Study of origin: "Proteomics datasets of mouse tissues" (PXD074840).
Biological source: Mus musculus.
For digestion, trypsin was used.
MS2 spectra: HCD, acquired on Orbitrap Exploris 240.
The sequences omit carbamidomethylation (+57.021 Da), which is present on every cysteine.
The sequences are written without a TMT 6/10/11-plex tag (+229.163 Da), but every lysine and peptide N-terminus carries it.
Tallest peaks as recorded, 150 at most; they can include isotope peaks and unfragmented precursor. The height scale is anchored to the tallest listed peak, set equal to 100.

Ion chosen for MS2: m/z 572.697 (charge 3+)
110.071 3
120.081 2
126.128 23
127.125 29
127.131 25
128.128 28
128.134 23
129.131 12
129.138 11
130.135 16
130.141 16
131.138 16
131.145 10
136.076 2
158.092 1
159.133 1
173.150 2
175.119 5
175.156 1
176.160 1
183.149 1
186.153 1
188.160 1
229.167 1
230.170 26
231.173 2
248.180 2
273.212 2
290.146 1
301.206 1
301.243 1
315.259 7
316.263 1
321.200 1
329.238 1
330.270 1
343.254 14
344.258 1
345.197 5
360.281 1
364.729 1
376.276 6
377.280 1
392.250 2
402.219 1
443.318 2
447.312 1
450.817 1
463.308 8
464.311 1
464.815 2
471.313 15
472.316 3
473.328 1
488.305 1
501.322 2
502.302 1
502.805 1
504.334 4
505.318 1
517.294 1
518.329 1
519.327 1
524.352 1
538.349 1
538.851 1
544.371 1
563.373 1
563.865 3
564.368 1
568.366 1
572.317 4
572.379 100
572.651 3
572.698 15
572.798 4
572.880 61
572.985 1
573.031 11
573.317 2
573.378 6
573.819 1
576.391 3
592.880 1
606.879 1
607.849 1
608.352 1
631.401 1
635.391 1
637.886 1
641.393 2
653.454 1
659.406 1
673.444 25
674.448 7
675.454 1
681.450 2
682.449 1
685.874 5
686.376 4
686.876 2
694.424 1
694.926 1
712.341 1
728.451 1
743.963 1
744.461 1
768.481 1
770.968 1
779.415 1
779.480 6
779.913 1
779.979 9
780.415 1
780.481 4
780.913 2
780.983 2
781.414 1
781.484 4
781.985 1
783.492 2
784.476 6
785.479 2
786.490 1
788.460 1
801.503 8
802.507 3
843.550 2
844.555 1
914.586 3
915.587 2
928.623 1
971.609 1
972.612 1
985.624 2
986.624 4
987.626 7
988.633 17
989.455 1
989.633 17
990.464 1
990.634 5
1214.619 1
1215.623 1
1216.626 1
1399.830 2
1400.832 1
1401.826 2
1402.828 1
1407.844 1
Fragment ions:
y1 +K: 376.276
y2 +A: 447.312
y3 +G: 504.334
y4 +H: 641.393
y4^2: 321.200
y5 +F: 788.460
y7^2 +KE: 637.886
y8^2 +L: 694.424
b1 +V: 329.238
b4 +LKE: 928.623
b4^2: 464.815
b5^2 +F: 538.349
b6^2 +H: 606.879
b7^2 +G: 635.391
a1: 301.243
prec^3: 572.698
Imm-H: 110.071
Imm-F: 120.081
whole tag: 230.170
reporter: 126.128
reporter: 127.125
reporter: 127.131
reporter: 128.128
reporter: 128.134
reporter: 129.131
reporter: 129.138
reporter: 130.135
reporter: 130.141
reporter: 131.138
reporter: 131.145
whole tag+i: 231.173
y1+i: 377.280
b5^2+i: 538.851
y8^2+i: 694.926
Candidates:
- VLKEFHGAK 90%
Modified residues: only the fixed ones | Molecular formula: C72[13C]12H137N16[15N]3O18 | Species: Mus musculus